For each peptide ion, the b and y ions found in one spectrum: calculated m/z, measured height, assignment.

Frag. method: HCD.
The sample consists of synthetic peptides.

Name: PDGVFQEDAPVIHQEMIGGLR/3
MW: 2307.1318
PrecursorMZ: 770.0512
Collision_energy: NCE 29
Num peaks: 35
175.1190 28 y1
213.0870 46 b2
270.1085 100 b3
288.2030 7 y2
345.2245 4 y3
369.1768 81 b4
402.2459 26 y4
515.3300 12 y5
516.2453 25 b5
520.7689 58 y9^2
577.3110 23 y10^2
644.3038 14 b6
646.3705 22 y6
675.3715 64 y12^2
703.3409 8 b13^2
710.8901 53 y13^2
767.3702 5 b14^2
768.4036 28 y14^2
773.3464 11 b7
775.4131 41 y7
832.9249 49 y15^2
896.9542 34 y16^2
903.4717 73 y8
953.9538 7 b17^2
959.4105 18 b9
970.4883 90 y17^2
1040.5305 80 y9
1048.5333 17 y19^2
1106.0468 14 y20^2
1153.6146 24 y10
1155.5317 14 b11
1252.6831 7 y11
1268.6157 9 b12
1349.7358 32 y12
1535.7999 8 y14

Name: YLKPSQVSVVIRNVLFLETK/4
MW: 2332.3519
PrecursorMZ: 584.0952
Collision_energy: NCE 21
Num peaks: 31
147.1128 5 y1
248.1605 3 y2
277.1547 12 b2
359.2001 20 b6^2
408.7343 23 b7^2
444.6064 5 y11^3
452.2504 16 b8^2
477.6292 3 y12^3
501.7846 4 b9^2
506.6399 3 y13^3
528.6471 4 b14^3
539.6627 5 y14^3
551.3188 4 b10^2
616.8717 20 y10^2
637.3555 18 y5
666.4059 54 y11^2
686.4088 33 y18^3
715.9401 42 y12^2
717.3930 32 b6
724.1035 6 y19^3
742.9328 6 b13^2
750.4396 9 y6
759.4561 100 y13^2
792.4670 10 b14^2
808.9904 22 y14^2
816.4614 14 b7
849.0091 3 b15^2
849.5081 3 y7
903.4935 4 b8
965.0620 3 y17^2
1002.5618 3 b9

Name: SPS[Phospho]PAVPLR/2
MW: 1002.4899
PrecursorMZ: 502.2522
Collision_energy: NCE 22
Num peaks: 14
175.1190 10 y1
185.0921 51 b2
326.7107 21 y6^2
352.0904 32 b3
385.2558 91 y3
410.2098 10 y7^2
458.7362 51 y8^2
484.3242 33 y4
520.1803 11 b5
555.3613 14 y5
619.2487 40 b6
652.4141 100 y6
819.4124 17 y7
829.3856 2 b8

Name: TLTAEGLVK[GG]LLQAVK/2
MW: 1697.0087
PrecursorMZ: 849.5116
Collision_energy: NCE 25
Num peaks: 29
147.1128 30 y1
215.1390 19 b2
246.1812 13 y2
316.1867 14 b3
317.2183 28 y3
387.2238 10 b4
445.2769 37 y4
516.2664 21 b5
558.3610 29 y5
573.2878 8 b6
591.8821 8 y10^2
671.4450 21 y6
686.3719 16 b7
691.9219 24 y12^2
726.9247 11 b13^2
742.4457 100 y13^2
776.4589 15 b14^2
785.4404 20 b8
913.5829 68 y7
1012.6514 60 y8
1027.5782 15 b9
1125.7354 16 y9
1140.6624 14 b10
1182.7568 65 y10
1253.7463 20 b11
1311.7994 26 y11
1382.8365 23 y12
1483.8843 14 y13
1551.9105 18 b14

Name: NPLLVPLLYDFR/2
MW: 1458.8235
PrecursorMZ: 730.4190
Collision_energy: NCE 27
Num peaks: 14
212.1030 10 b2
322.1874 10 y2
325.1870 30 b3
438.2711 36 b4
462.2529 4 y7^2
511.7871 1 y8^2
537.3395 18 b5
600.2776 2 y4
673.3976 2 y11^2
826.4457 1 y6
923.4985 100 y7
1022.5670 35 y8
1135.6510 21 y9
1248.7351 4 y10

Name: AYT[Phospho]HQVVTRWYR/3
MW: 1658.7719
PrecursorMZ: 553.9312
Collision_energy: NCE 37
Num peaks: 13
175.1190 16 y1
235.1077 7 b2
338.1823 3 y2
340.6850 1 y4^2
391.2088 3 y5^2
440.7430 9 y6^2
490.2773 25 y7^2
524.2616 9 y3
554.3065 100 y8^2
622.8360 52 y9^2
781.4104 2 y5
880.4788 2 y6
1107.6058 1 y8

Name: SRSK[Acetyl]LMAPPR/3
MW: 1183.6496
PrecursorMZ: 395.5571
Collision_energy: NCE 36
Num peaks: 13
175.1190 66 y1
185.1159 14 y3^2
244.1404 6 b2
251.1426 7 b4^2
272.1717 36 y2
331.1725 11 b3
369.2245 85 y3
440.2616 78 y4
501.2780 100 b4
571.3021 48 y5
614.3621 63 b5
684.3862 5 y6
745.4025 15 b6

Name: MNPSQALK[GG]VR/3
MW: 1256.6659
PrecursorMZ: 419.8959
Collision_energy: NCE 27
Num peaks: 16
175.1190 19 y1
246.0907 37 b2
274.1874 35 y2
315.2083 7 y4^2
350.7269 2 y5^2
430.1755 2 b4
458.2722 8 y7^2
506.7986 100 y8^2
516.3253 86 y3
558.2341 7 b5
563.8200 9 y9^2
629.2712 13 b6
629.4093 44 y4
700.4464 59 y5
828.5050 31 y6
915.5370 37 y7

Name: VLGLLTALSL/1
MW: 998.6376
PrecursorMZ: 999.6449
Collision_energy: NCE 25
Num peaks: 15
213.1598 2 b2
219.1339 2 y2
270.1812 5 b3
332.2180 4 y3
383.2653 24 b4
403.2551 2 y4
496.3493 22 b5
504.3028 13 y5
597.3970 18 b6
617.3868 9 y6
668.4341 100 b7
730.4709 1 y7
781.5182 55 b8
787.4924 4 y8
868.5502 24 b9

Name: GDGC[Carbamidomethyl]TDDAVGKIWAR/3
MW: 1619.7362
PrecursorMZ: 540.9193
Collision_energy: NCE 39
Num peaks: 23
173.0557 27 b2
175.1190 26 y1
230.0771 4 b3
246.1561 11 y2
273.1634 1 y4^2
337.2108 3 y5^2
365.7216 8 y6^2
415.2558 7 y7^2
432.2354 39 y3
450.7743 11 y8^2
508.2878 13 y9^2
545.3195 45 y4
565.8013 13 y10^2
616.3251 19 y11^2
673.4144 14 y5
696.3405 2 y12^2
724.8512 2 y13^2
730.4359 100 y6
829.5043 28 y7
900.5414 16 y8
1015.5684 12 y9
1130.5953 7 y10
1231.6429 4 y11

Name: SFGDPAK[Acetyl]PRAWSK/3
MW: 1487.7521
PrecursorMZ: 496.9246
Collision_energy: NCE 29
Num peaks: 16
147.1128 3 y1
234.1448 3 y2
235.1077 11 b2
292.1292 2 b3
407.1561 2 b4
457.7640 3 y7^2
491.2613 2 y4
493.2825 2 y8^2
541.8089 100 y9^2
599.3224 6 y10^2
627.8331 40 y11^2
701.3673 2 y12^2
744.4152 19 y6
914.5207 4 y7
985.5578 3 y8
1082.6106 2 y9

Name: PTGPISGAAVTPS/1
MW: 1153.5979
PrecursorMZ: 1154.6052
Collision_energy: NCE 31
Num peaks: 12
199.1077 8 b2
203.1026 10 y2
256.1292 17 b3
304.1503 11 y3
353.1819 9 b4
466.2660 85 b5
553.2980 42 b6
610.3195 17 b7
681.3566 52 b8
752.3937 100 b9
851.4622 71 b10
952.5098 50 b11